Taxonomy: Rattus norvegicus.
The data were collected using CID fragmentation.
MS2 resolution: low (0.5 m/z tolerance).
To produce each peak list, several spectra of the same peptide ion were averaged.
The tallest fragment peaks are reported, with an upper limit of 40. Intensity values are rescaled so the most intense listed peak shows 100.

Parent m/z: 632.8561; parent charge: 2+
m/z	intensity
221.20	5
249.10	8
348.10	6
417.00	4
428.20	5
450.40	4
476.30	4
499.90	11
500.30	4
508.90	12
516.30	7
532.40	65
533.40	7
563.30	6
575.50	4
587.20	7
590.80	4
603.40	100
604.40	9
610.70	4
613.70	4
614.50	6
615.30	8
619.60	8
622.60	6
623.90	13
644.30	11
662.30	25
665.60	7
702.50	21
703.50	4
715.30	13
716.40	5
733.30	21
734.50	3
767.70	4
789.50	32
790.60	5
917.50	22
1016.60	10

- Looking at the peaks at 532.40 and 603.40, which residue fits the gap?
  A difference of 71.00 is observed; it matches alanine (A), residue mass 71.04.

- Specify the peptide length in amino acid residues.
  Number of residues: 11.

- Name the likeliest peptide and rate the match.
  TFVQSVAPFLR [99%]

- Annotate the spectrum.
  y4 at 532.40; y5 at 603.40; y6 at 702.50; y7 at 789.50; y8 at 917.50; y9 at 1016.60; y9^2 at 508.90; b2 at 249.10; b3 at 348.10; b4 at 476.30; b5 at 563.30; b6 at 662.30; b7 at 733.30; y9-18^2 at 499.90; b6-18 at 644.30; b7-18 at 715.30; a2 at 221.20; prec-18^2 at 623.90; y4 isotope at 533.40; y5 isotope at 604.40; y6 isotope at 703.50; y7 isotope at 790.60

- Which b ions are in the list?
  b2, b3, b4, b5, b6 and b7.